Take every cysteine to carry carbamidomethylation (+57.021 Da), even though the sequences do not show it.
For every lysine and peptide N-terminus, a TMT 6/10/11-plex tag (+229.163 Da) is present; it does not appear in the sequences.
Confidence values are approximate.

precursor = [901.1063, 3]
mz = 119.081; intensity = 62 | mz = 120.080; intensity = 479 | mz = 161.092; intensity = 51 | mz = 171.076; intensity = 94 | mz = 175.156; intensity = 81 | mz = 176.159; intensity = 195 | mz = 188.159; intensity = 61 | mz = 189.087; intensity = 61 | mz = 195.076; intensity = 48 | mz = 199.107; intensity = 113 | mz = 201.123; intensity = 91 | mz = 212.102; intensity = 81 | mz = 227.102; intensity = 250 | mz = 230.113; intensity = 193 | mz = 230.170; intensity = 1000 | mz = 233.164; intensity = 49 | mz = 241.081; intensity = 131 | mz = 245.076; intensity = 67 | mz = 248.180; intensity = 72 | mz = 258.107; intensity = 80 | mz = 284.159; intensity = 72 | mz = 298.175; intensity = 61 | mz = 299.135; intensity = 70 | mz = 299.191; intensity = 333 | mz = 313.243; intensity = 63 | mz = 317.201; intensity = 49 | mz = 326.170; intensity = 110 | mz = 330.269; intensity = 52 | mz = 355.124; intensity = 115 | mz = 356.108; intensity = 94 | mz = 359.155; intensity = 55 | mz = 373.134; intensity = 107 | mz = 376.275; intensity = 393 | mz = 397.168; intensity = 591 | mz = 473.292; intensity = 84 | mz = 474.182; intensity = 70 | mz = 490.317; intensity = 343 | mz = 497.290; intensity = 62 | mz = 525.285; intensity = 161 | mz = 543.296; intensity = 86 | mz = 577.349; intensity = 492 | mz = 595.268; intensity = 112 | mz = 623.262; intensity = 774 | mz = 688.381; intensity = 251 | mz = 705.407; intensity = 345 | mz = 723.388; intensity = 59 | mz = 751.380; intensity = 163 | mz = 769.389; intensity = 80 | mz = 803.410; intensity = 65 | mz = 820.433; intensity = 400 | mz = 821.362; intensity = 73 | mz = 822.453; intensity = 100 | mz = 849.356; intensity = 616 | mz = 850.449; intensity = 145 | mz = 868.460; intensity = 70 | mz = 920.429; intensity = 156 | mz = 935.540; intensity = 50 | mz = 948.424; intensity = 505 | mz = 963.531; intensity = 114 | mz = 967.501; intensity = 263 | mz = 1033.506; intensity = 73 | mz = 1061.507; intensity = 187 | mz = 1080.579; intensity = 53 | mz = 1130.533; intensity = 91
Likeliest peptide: S(+79.97)PEPEVLSTQEDLFDQSNK (prob. 99%)
Mods: phosphorylation on S1
Chemical formula: C108[13C]8H184N25[15N]2O44P
Theoretical neutral mass: 2700.2937 Da
Mass error: +1.2 ppm
Bond coverage: 12 of 18
Fragment ions:
* 120.080 = imm. F
* 161.092 = ST-CO internal
* 171.076 = ST-H2O internal
* 189.087 = ST internal
* 199.107 = PE-CO internal
* 201.123 = LS internal
* 212.102 = TQ-H2O internal
* 227.102 = PE internal
* 230.113 = TQ internal
* 230.170 = intact tag
* 245.076 = ED internal
* 258.107 = QE internal
* 326.170 = PEV internal
* 355.124 = QED-H2O internal
* 359.155 = TQE internal
* 373.134 = QED internal
* 376.275 = y1
* 397.168 = b1
* 473.292 = y2-NH3
* 474.182 = TQED internal
* 490.317 = y2
* 525.285 = b3-H3PO4
* 577.349 = y3
* 595.268 = a3
* 623.262 = b3
* 688.381 = y4-NH3
* 705.407 = y4
* 751.380 = b5-H3PO4
* 803.410 = y5-NH3
* 820.433 = y5
* 821.362 = a5
* 849.356 = b5
* 850.449 = b6-H3PO4
* 920.429 = a6
* 948.424 = b6
* 963.531 = b7-H3PO4
* 967.501 = y6
* 1061.507 = b7
* 1080.579 = y7
* 1130.533 = b8-H2O

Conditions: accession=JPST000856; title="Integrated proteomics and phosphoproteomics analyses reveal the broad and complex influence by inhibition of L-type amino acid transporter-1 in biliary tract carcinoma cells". The analysed material came from Homo sapiens. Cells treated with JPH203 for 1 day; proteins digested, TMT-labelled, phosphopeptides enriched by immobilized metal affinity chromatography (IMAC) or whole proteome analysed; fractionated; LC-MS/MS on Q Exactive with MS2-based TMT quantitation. Cleavage enzyme: trypsin. The experiment used Q Exactive as its mass spectrometer.